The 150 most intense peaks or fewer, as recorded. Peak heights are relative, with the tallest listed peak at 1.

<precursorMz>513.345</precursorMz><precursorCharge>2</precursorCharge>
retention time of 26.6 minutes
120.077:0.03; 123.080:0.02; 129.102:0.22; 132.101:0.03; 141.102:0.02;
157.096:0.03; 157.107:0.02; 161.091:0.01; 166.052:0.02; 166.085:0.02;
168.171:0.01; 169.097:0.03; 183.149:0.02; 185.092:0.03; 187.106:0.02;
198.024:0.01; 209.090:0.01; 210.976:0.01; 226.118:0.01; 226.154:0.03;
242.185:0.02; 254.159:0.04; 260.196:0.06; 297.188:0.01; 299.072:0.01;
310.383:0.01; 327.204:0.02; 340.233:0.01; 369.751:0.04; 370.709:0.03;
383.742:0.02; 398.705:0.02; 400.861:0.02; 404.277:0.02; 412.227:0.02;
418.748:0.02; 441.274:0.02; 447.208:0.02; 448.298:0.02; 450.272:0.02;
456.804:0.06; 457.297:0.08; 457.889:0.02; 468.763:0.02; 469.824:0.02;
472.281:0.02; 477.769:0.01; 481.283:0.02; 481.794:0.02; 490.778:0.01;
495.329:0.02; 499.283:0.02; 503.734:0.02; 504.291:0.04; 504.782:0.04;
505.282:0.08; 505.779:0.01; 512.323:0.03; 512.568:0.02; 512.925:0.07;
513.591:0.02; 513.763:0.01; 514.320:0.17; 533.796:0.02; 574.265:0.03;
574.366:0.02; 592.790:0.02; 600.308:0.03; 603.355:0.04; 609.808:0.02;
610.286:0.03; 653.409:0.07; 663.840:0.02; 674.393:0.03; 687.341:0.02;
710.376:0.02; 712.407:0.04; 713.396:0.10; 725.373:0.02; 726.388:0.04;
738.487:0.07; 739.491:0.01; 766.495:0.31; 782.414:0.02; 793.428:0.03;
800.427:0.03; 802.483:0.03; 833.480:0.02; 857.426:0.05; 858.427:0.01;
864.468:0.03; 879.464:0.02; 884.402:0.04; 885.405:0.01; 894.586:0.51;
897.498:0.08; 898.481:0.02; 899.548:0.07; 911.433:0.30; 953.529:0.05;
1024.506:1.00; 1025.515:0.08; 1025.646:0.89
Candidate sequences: {"SPARKLLKL": 0.95}
Modified residues: none
Monoisotopic mass: 1024.6757 Da
Explained intensity: 18%
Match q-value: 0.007
Observed mass: 1024.675 Da
Fragment matches: 132.101 y1 | 157.096 a2 | 185.092 b2 | 242.185 y2-H2O | 260.196 y2 | 327.204 b6^2+ | 383.742 b7^2+ | 412.227 b4 | 469.824 y8^2+ | 653.409 b6 | 766.495 b7 | 894.586 b8

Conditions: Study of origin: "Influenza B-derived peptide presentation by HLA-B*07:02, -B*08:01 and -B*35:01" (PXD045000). The sample originates from Homo sapiens. The sample: strain: C1R.B*07:02; material: B-lymphoblastoid cells; genotype: transfected with HLA-B*07:02; treatment: uninfected; extract: HLA class I peptides immunopurified with W6/32 antibody; fraction: pool 7. The peptides under study were measured in the absence of a protease digestion step. The experiment used Q Exactive as its mass spectrometer.